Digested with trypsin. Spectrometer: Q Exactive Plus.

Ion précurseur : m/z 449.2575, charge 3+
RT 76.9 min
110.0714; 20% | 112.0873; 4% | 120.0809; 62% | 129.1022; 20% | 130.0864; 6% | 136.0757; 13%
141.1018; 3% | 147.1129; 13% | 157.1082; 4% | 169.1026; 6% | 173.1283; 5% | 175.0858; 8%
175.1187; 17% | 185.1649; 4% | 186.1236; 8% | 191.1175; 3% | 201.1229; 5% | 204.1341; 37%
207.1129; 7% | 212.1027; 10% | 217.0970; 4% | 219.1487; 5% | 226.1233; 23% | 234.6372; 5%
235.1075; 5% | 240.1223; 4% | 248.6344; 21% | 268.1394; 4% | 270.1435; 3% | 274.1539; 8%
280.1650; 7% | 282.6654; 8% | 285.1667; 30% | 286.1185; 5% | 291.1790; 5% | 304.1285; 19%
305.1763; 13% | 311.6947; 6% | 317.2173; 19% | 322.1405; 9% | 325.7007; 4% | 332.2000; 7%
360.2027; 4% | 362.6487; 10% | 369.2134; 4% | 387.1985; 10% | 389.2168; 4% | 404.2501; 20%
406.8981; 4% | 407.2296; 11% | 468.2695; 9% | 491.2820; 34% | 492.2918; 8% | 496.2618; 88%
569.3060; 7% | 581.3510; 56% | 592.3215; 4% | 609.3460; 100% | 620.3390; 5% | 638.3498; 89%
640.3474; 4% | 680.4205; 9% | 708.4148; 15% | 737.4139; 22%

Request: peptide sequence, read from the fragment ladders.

Taking the precursor at m/z 449.2575 with its charge of 3+, we get a neutral mass of 1344.751 Da.

In the y series, reading runs from the C-terminus and begins at water plus a proton (19.018):
y1 147.1129: +128.0951 = K
y2 204.1341: +57.0212 = G
y3 317.2173: +113.0832 = L/I
y4 404.2501: +87.0328 = S
y5 491.2820: +87.0319 = S
y6 638.3498: +147.0678 = F
y7 737.4139: +99.0641 = V
Remaining mass between the last y ion and MH+: 608.34 = an open gap

The b-ion series, read from the N-terminus, with a start of 1.007 (one proton):
b2 285.1667: +284.1594 = a gap, perhaps Q + R
b4 496.2618: +211.0951 = a gap, perhaps N + P
b5 609.3460: +113.0842 = L/I
b6 708.4148: +99.0688 = V

What the steps support is <284.1594><211.0951>LVFSSLGK; they leave the rest open. Each L may be isoleucine.

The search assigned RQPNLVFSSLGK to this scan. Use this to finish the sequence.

284.1594 = RQ (calculated 284.160)
211.0951 = PN (calculated 211.096)
Calculated mass 1344.751 Da; observed 1344.751 Da.

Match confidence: confident
Matched peaks: imm R-NH3 = 112.0873 | imm F = 120.0809 | y1-H2O = 129.1022 | y1-NH3 = 130.0864 | y1 = 147.1129 | int(SL-CO) = 173.1283 | y2-H2O = 186.1236 | int(SL) = 201.1229 | y2 = 204.1341 | int(FS-CO) = 207.1129 | int(PN) = 212.1027 | int(FS-H2O) = 217.0970 | int(FS) = 235.1075 | b4-NH3^2 = 240.1223 | b4^2 = 248.6344 | b2-NH3 = 268.1394 | b2 = 285.1667 | int(FSS-H2O) = 304.1285 | b5^2 = 305.1763 | y3 = 317.2173 | int(FSS) = 322.1405 | y7^2 = 369.2134 | y4 = 404.2501 | a4 = 468.2695 | y5 = 491.2820 | b4 = 496.2618 | a5 = 581.3510 | b5-NH3 = 592.3215 | b5 = 609.3460 | y6-H2O = 620.3390 | y6 = 638.3498 | a6 = 680.4205 | b6 = 708.4148 | y7 = 737.4139